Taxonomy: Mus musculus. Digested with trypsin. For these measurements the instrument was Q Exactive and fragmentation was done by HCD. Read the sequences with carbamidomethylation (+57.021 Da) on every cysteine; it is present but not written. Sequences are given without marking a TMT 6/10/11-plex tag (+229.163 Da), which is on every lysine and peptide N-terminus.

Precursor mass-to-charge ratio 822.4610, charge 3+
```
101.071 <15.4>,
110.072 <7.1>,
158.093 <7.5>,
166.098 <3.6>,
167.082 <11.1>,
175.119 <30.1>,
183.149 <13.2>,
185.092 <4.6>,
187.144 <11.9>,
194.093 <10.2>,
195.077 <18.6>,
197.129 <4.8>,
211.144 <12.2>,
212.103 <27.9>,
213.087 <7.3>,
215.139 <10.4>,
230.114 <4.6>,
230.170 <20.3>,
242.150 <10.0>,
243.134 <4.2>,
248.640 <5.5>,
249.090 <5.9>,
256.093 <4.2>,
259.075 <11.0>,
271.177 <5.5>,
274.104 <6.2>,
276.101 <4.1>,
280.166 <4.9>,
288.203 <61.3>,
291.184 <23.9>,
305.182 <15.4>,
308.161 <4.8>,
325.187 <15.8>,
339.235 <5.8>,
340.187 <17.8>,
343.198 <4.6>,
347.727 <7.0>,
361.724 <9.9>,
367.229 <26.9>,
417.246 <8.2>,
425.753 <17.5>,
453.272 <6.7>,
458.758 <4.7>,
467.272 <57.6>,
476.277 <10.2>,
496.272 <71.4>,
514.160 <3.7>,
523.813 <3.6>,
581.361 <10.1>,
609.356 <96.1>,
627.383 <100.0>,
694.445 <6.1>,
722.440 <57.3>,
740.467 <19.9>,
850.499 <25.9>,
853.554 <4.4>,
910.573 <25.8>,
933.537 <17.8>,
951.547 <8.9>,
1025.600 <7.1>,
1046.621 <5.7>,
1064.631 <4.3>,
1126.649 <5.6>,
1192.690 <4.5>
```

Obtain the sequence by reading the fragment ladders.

The uncharged mass of the precursor at m/z 822.4610 (3+) is 2464.361 Da.

From a start of water plus a proton (19.018), the y ions read from the C-terminal end:
y1 175.119: +156.101 = R
y2 288.203: +113.084 = L/I
y3 417.246: +129.043 = E
y5 627.383: +210.137 = a gap that could be L/I + P
y6 740.467: +113.084 = L/I
y7 853.554: +113.087 = L/I
y8 910.573: +57.019 = G
y9 1025.600: +115.027 = D
y10 1126.649: +101.049 = T
How far from the last y ion to MH+? 1338.72 = an unread stretch

b ladder from the N-terminus, baseline proton = 1.007:
b1 367.229: +366.222 = H with the terminal +229.16
b2 496.272: +129.043 = E
b3 609.356: +113.084 = L/I
b4 722.440: +113.084 = L/I
b5 850.499: +128.059 = Q
b6 951.547: +101.048 = T
b7 1064.631: +113.084 = L/I
b8 1192.690: +128.059 = Q

From b 1192.690, y 1126.649 and the neutral mass: 147.04 = M(+15.99)

That gives HELLQTLQM(+15.99)TDGLL[gap 210.137]ELR; these steps do not settle the rest. Leu and Ile weigh the same, so both are written L.

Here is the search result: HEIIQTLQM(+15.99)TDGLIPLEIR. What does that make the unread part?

PL weighs 210.137, for the gap of 210.137.
Peptide mass: 2464.356 Da (calculated).

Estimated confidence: 99%
Annotated peaks: 175.12 -> y_1, 288.20 -> y_2, 417.25 -> y_3, 627.38 -> y_5, 740.47 -> y_6, 853.55 -> y_7, 910.57 -> y_8, 1025.60 -> y_9, 1126.65 -> y_10, 367.23 -> b_1, 496.27 -> b_2, 248.64 -> b_2++, 609.36 -> b_3, 305.18 -> b_3++, 722.44 -> b_4, 361.72 -> b_4++, 850.50 -> b_5, 425.75 -> b_5++, 951.55 -> b_6, 476.28 -> b_6++, 1064.63 -> b_7, 1192.69 -> b_8, 158.09 -> y_1-NH3, 271.18 -> y_2-NH3, 933.54 -> b_6-H2O, 467.27 -> b_6-H2O++, 1046.62 -> b_7-H2O, 523.81 -> b_7-H2O++, 339.24 -> a_1, 581.36 -> a_3, 694.45 -> a_4, 183.15 -> IP-CO internal, 187.14 -> TL-CO internal, 197.13 -> TL-H2O internal, 211.14 -> IP internal, 212.10 -> QT-H2O internal, 215.14 -> TL internal, 230.11 -> QT internal, 242.15 -> IQ internal, 243.13 -> EI internal, 249.09 -> M(+15.99)T internal, 256.09 -> TDG-H2O internal, 274.10 -> TDG internal, 276.10 -> QM(+15.99) internal, 325.19 -> IQT-H2O internal, 340.19 -> PLE internal, 343.20 -> IQT internal, 453.27 -> IPLE internal, 101.07 -> Q immonium, 110.07 -> H immonium, 230.17 -> tag ion